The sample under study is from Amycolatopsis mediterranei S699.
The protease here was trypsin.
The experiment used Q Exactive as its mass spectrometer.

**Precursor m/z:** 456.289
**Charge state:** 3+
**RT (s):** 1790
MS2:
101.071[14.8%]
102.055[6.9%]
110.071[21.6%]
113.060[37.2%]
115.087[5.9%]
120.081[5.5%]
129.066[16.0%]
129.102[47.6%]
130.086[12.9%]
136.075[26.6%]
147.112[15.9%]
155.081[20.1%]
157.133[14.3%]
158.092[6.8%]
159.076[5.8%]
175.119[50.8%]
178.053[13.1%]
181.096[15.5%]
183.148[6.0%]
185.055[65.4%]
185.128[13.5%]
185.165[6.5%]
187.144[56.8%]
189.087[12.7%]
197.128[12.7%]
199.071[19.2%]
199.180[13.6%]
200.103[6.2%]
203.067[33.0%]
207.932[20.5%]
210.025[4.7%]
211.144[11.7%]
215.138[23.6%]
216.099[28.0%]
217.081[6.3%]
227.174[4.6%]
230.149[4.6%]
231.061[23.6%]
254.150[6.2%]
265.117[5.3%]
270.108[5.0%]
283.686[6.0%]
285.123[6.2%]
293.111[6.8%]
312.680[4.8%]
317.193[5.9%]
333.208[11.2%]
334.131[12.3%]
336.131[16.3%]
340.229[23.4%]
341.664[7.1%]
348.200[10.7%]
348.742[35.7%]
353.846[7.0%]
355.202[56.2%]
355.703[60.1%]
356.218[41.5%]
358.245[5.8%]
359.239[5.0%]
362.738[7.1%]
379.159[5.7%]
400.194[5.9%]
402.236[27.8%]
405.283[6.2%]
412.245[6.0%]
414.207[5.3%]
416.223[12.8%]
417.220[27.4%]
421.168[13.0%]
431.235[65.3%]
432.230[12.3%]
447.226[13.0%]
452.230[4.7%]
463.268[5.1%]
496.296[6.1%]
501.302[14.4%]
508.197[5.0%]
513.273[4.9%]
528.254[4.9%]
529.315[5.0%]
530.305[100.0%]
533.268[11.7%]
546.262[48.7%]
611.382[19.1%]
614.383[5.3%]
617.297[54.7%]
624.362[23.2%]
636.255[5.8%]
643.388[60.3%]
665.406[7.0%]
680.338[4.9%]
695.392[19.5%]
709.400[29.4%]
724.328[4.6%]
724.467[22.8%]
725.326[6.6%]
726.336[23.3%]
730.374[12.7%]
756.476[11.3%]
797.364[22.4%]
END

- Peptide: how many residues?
  It contains 13 residues.

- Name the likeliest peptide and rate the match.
  KTKPGVIIVNAAR 0.99

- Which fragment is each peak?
  175.119 [y1+] | 317.193 [y3+] | 431.235 [y4+] | 530.305 [y5+] | 643.388 [y6+] | 756.476 [y7+] | 230.149 [b2+] | 358.245 [b3+] | 611.382 [b6+] | 724.467 [b7+] | 362.738 [b7++] | 158.092 [y1-NH3+] | 414.207 [y4-NH3+] | 513.273 [y5-NH3+] | 340.229 [b3-H2O+] | 254.150 [internal-PGV]

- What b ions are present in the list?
  b2, b3, b6 and b7.

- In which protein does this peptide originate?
  D-3-phosphoglycerate dehydrogenase (RAM_08605, A0A9R0U723), residues 223 to 235.